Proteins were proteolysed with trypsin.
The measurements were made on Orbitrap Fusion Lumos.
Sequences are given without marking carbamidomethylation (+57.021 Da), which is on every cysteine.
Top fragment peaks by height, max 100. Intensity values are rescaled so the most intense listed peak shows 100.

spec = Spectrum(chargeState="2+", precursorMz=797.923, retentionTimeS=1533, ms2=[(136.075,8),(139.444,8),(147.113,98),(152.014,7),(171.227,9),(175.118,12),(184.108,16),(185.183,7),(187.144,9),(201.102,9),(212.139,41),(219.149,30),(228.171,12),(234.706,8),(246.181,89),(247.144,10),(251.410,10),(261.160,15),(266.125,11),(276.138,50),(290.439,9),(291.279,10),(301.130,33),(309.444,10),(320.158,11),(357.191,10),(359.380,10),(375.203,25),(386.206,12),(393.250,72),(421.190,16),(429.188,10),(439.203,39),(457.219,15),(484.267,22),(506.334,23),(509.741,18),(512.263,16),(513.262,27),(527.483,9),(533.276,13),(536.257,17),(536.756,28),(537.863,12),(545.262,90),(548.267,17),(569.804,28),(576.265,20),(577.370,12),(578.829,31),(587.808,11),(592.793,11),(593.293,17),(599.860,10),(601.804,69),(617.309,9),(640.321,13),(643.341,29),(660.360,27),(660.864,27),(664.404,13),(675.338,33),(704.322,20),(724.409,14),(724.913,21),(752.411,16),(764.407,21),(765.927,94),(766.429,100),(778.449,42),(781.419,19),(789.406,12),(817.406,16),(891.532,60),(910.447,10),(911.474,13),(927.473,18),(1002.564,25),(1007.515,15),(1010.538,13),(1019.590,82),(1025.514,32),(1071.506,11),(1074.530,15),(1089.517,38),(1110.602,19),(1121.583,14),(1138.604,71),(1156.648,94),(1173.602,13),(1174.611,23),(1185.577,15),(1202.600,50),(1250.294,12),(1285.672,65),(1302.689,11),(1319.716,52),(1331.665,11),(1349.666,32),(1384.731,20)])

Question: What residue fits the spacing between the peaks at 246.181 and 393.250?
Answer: The match is phenylalanine (F): gap 147.069, residue mass 147.068.

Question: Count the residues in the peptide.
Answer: Length: 13 residues.

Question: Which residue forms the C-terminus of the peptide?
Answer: K (lysine).

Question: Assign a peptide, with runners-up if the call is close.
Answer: M[Oxidation]KYHQINSALFVK 0.99

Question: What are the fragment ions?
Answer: 136.075 Imm-Y | 147.113 y1 | 212.139 b2-CH4SO | 219.149 internal FV-CO | 228.171 y2-H2O | 246.181 y2 | 247.144 internal FV | 261.160 internal LF | 266.125 internal HQ | 276.138 b2 | 301.130 internal YH | 375.203 b3-CH4SO | 386.206 internal INSA | 393.250 y3 | 421.190 b3-H2O | 429.188 internal YHQ | 439.203 b3 | 457.219 b7-H2O(2+) | 506.334 y4 | 509.741 b8(2+) | 512.263 b4-CH4SO | 536.257 b9-H2O(2+) | 545.262 b9(2+) | 548.267 a4 | 576.265 b4 | 577.370 y5 | 578.829 y10(2+) | 592.793 b10-H2O(2+) | 593.293 b10-NH3(2+) | 601.804 b10(2+) | 640.321 b5-CH4SO | 660.360 y11(2+) | 660.864 y11(2+) M+1 | 664.404 y6 | 675.338 b11(2+) | 704.322 b5 | 724.409 y12(2+) | 724.913 y12(2+) M+1 | 765.927 precursor-CH4SO(2+) | 766.429 precursor-CH4SO(2+) M+1 | 778.449 y7 | 789.406 precursor-NH3(2+) | 817.406 b6 | 891.532 y8 | 1002.564 y9-NH3 | 1019.590 y9 | 1025.514 b9-CH4SO | 1071.506 b9-H2O | 1089.517 b9 | 1138.604 b10-CH4SO | 1156.648 y10 | 1174.611 a10 | 1185.577 b10-NH3 | 1202.600 b10 | 1285.672 b11-CH4SO | 1302.689 y11-NH3 | 1319.716 y11 | 1331.665 b11-H2O | 1349.666 b11 | 1384.731 b12-CH4SO

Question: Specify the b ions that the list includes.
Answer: b2, b3, b4, b5, b6, b8, b9, b10 and b11.